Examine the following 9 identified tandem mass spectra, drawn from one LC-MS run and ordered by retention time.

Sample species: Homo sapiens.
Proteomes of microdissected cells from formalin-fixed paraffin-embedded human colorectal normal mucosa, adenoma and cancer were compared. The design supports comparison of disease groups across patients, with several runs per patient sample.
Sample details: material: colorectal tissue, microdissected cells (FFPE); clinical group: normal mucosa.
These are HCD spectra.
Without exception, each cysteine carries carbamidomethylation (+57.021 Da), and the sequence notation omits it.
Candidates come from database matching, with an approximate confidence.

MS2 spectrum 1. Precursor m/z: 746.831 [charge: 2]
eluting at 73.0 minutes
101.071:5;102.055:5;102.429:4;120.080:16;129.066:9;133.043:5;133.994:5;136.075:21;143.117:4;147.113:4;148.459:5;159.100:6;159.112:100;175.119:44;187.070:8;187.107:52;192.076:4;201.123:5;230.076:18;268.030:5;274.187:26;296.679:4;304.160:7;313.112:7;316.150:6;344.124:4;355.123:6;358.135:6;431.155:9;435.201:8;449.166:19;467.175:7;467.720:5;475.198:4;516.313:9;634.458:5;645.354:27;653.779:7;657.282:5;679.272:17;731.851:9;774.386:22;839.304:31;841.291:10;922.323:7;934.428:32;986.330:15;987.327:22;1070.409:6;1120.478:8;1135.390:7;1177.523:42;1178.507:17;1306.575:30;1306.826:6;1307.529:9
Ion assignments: 159.112 (a2), 187.107 (b2), 175.119 (y1), 1177.523 (y10), 934.428 (y7), 645.354 (y5), 274.187 (y2), 774.386 (y6), 516.313 (y4), 1120.478 (y9), 187.070 (int(EG)), 653.779 (y11^2), 316.150 (b3), 102.055 (E immonium), 133.043 (C(cam) immonium), 467.720 (y7^2)
Peptide: SVEGGECEEEIVR (0.99)

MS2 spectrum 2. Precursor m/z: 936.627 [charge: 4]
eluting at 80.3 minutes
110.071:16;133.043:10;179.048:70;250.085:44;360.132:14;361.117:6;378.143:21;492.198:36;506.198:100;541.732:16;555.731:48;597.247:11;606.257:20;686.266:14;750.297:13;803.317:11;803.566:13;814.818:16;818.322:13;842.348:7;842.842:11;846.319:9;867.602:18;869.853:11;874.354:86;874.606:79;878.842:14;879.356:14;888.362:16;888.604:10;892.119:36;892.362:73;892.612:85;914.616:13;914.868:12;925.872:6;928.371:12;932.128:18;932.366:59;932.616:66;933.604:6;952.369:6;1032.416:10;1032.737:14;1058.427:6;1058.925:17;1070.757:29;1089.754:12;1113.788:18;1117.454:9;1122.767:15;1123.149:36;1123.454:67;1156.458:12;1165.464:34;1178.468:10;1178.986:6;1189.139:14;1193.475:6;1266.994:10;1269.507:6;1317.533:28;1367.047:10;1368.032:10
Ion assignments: 506.198 (b9^2), 874.354 (y8-NH3), 179.048 (y1), 932.616 (prec-NH3^4 isotope), 932.366 (prec-NH3^4), 555.731 (b10^2), 250.085 (y2), 1165.464 (b31^3), 1070.757 (b28^3), 1317.533 (y23^2), 378.143 (y3), 606.257 (b11^2), 932.128 (prec-H2O^4), 814.818 (b14^2), 110.071 (H immonium), 360.132 (y3-H2O), 878.842 (b16^2), 1189.139 (b32^3), 686.266 (b12^2), 750.297 (b13^2), 1089.754 (b29^3), 803.317 (b22^3), 869.853 (b16-H2O^2), 597.247 (b11-H2O^2), 1032.416 (b27^3), 133.043 (C(cam) immonium), 1178.468 (y21-NH3^2), 1367.047 (y24^2), 1266.994 (y22^2), 846.319 (b23^3), 361.117 (y3-NH3), 1058.427 (y19^2), 1193.475 (b11-H2O)
Peptide: RCECGPGGHVTCQEGAACGPHEECRLEDGVQAC (0.90)

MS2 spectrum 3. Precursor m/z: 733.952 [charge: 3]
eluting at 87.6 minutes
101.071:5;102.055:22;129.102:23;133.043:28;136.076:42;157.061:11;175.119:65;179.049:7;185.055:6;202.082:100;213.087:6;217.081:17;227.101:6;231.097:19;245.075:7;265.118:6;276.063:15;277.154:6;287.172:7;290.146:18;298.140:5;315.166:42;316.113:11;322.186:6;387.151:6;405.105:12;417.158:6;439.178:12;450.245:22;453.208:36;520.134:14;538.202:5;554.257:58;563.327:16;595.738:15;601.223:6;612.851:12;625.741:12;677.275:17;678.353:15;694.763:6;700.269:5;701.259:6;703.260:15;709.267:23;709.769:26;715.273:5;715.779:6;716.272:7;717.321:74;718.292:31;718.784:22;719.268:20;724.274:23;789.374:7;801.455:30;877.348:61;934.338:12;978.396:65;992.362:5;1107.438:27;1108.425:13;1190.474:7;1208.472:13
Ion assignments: 202.082 (b2), 717.321 (y5), 175.119 (y1), 978.396 (y7), 877.348 (y6), 554.257 (y4), 315.166 (b3), 136.076 (Y immonium), 453.208 (y3), 133.043 (C(cam) immonium), 1107.438 (y8), 102.055 (E immonium), 719.268 (b6), 231.097 (int(TE)), 290.146 (y2), 217.081 (int(DE-CO)), 595.738 (y9-H2O^2), 276.063 (int(CD)), 520.134 (int(CDED)), 439.178 (y6^2), 934.338 (y15-H2O^2), 405.105 (int(CDE)), 245.075 (int(DE)), 1190.474 (y9-H2O), 287.172 (a3), 213.087 (int(TE-H2O)), 185.055 (b2-NH3), 701.259 (b6-H2O), 265.118 (int(YT)), 992.362 (b9), 298.140 (b3-NH3)
Peptide: SNICDEDSATETCYTYDR (0.99)

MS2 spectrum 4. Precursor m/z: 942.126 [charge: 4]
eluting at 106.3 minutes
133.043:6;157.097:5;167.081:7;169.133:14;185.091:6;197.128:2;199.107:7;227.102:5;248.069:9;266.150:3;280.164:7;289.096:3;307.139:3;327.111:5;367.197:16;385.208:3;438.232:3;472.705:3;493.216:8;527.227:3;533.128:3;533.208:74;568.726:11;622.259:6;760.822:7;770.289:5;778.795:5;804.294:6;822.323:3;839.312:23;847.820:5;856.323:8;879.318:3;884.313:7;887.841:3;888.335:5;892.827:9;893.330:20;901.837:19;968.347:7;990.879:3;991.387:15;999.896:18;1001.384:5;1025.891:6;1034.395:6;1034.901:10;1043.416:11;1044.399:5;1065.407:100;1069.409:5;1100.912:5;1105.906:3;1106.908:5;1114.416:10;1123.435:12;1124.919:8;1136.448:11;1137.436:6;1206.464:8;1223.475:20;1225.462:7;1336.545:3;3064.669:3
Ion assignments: 1065.407 (y9), 533.208 (y9^2), 839.312 (y7), 1223.475 (y11), 893.330 (b15-NH3^2), 901.837 (b15^2), 999.896 (b17^2), 991.387 (b17-NH3^2), 169.133 (int(PV-CO)), 1123.435 (b19^2), 1136.448 (y10), 568.726 (y10^2), 1043.416 (b18^2), 1114.416 (b19-H2O^2), 1034.901 (b18-NH3^2), 892.827 (b15-H2O^2), 248.069 (int(SC)), 493.216 (y4), 167.081 (int(PS-H2O)), 968.347 (y8), 760.822 (y14^2), 199.107 (int(PE-CO)), 185.091 (int(PS)), 622.259 (y5), 133.043 (C(cam) immonium), 227.102 (int(PE)), 157.097 (int(PS-CO)), 289.096 (b2), 385.208 (int(PSLS)), 197.128 (int(PV))
Peptide: QCPAHSHYELCGDSCPVSCPSLSAPEGCESACR (0.90)

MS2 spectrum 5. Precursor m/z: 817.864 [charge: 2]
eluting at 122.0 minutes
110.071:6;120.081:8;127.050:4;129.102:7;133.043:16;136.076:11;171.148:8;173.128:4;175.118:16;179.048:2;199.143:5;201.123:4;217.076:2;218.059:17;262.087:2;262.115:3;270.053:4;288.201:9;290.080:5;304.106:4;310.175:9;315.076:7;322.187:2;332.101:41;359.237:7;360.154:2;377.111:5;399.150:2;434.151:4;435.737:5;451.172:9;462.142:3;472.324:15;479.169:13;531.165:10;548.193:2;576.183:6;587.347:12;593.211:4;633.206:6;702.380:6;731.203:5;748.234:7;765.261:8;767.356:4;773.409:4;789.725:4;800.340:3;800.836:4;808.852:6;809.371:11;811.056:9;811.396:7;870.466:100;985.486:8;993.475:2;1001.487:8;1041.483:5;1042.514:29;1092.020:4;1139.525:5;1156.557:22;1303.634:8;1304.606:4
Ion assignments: 870.466 (y8), 332.101 (b3), 1042.514 (y10), 1156.557 (y11), 218.059 (b2), 175.118 (y1), 133.043 (a1), 472.324 (y4), 479.169 (b4), 587.347 (y5), 451.172 (a4), 288.201 (y2), 985.486 (y9), 1303.634 (y12), 120.081 (F immonium), 765.261 (b7), 315.076 (b3-NH3), 748.234 (b7-NH3), 359.237 (y3), 702.380 (y6), 576.183 (b5-NH3), 633.206 (b6-NH3), 808.852 (prec-H2O^2), 1139.525 (y11-NH3), 435.737 (y8^2), 304.106 (a3), 593.211 (b5), 773.409 (y7), 462.142 (b4-NH3), 262.115 (int(NF)), 399.150 (int(DPAD))
Peptide: CGNFNGDPADDLALR (0.99)

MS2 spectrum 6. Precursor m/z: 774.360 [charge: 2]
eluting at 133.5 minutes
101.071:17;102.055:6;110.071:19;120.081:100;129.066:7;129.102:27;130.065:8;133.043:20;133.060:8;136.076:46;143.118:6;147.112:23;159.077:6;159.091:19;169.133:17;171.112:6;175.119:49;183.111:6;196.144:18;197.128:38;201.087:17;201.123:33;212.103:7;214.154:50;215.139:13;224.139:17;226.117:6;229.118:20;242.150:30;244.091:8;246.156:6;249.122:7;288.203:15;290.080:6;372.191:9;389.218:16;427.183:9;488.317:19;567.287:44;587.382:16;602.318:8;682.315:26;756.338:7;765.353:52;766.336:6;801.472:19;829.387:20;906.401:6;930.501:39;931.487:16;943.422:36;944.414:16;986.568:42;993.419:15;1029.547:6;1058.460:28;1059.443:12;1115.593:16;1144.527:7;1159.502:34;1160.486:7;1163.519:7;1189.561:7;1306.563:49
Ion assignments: 120.081 (F immonium), 765.353 (prec-H2O^2), 214.154 (a2), 1306.563 (y10), 175.119 (y1), 136.076 (Y immonium), 567.287 (y4), 943.422 (y7), 1159.502 (y9), 242.150 (b2), 1058.460 (y8), 682.315 (y5), 829.387 (y6), 101.071 (a1), 224.139 (b2-H2O), 389.218 (b3), 372.191 (b3-NH3), 249.122 (int(FT))
Peptide: QLFTDNFDYQTR (0.99)

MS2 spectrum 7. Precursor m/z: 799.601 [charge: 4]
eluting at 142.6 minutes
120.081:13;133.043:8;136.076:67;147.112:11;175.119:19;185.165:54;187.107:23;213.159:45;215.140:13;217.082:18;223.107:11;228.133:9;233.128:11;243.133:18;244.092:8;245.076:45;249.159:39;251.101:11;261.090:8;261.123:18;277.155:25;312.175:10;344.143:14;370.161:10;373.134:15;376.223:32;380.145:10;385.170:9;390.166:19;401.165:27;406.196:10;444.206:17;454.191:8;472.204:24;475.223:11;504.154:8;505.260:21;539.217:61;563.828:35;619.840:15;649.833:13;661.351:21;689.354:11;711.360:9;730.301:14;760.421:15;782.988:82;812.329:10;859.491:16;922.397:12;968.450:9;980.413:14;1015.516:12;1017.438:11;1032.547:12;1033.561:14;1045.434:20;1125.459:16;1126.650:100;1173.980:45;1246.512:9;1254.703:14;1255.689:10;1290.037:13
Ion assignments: 782.988 (y19^3), 136.076 (Y immonium), 185.165 (a2), 213.159 (b2), 1173.980 (y19^2), 376.223 (b3), 1045.434 (y17^2), 175.119 (y1), 1125.459 (y18^2), 730.301 (y5), 922.397 (y15^2), 1017.438 (y8), 312.175 (y2), 406.196 (int(YLE)), 133.043 (C(cam) immonium), 504.154 (int(PCMD))
Peptide: LVYLESGSPCMDTCSHLEVSSLCEEHR (0.90)

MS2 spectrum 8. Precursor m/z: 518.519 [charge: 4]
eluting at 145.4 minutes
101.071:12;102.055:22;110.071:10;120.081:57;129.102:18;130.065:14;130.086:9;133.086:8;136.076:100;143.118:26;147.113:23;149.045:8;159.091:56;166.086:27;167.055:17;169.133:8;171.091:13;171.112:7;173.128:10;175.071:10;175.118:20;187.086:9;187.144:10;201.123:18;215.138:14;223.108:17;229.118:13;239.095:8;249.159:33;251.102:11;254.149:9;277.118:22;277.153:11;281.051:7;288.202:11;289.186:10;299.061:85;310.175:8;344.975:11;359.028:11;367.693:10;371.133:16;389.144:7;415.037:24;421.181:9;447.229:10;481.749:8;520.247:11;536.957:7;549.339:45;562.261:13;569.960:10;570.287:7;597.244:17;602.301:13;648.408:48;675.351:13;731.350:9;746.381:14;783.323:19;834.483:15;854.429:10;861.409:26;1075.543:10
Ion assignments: 136.076 (Y immonium), 249.159 (a2), 861.409 (y7), 147.113 (y1), 102.055 (E immonium), 129.102 (y1-H2O), 746.381 (y6), 675.351 (y5), 562.261 (y4), 277.153 (b2), 520.247 (int(PEGHV)), 854.429 (y15^2), 110.071 (H immonium), 447.229 (y3), 569.960 (y15^3), 1075.543 (y9), 421.181 (int(PEGH)), 130.086 (y1-NH3), 310.175 (y2)
Peptide: IYSPEGHVLTLDALDHYK (0.99)

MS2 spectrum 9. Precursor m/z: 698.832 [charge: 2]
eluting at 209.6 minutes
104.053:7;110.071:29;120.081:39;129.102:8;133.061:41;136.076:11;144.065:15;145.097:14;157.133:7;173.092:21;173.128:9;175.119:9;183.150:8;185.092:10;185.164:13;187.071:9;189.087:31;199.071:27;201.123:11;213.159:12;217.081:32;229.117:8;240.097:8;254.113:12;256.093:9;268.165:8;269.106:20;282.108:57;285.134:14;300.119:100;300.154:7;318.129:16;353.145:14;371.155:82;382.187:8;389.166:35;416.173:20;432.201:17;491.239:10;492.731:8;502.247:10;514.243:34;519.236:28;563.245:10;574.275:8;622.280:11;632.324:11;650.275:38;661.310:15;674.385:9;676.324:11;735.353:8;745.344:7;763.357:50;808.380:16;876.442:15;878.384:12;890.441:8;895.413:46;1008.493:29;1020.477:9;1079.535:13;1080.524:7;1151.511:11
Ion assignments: 300.119 (b3-H2O), 371.155 (b4-H2O), 895.413 (y7), 133.061 (y1), 120.081 (F immonium), 389.166 (b4), 514.243 (y4), 217.081 (b2), 189.087 (a2), 1008.493 (y8), 110.071 (H immonium), 519.236 (int(SFFH)), 199.071 (b2-H2O), 173.092 (int(TA)), 269.106 (int(HM)), 416.173 (int(FHM)), 432.201 (int(FFH)), 318.129 (b3), 808.380 (y6), 661.310 (y5), 145.097 (int(TA-CO)), 285.134 (int(FH)), 1079.535 (y9), 878.384 (y7-NH3), 201.123 (int(LS)), 1151.511 (b10), 563.245 (int(FFHM)), 502.247 (b5), 1020.477 (b9), 173.128 (int(LS-CO)), 229.117 (y2-NH3), 382.187 (int(HML)), 104.053 (M immonium)
Peptide: DTTALSFFHMLN (0.99)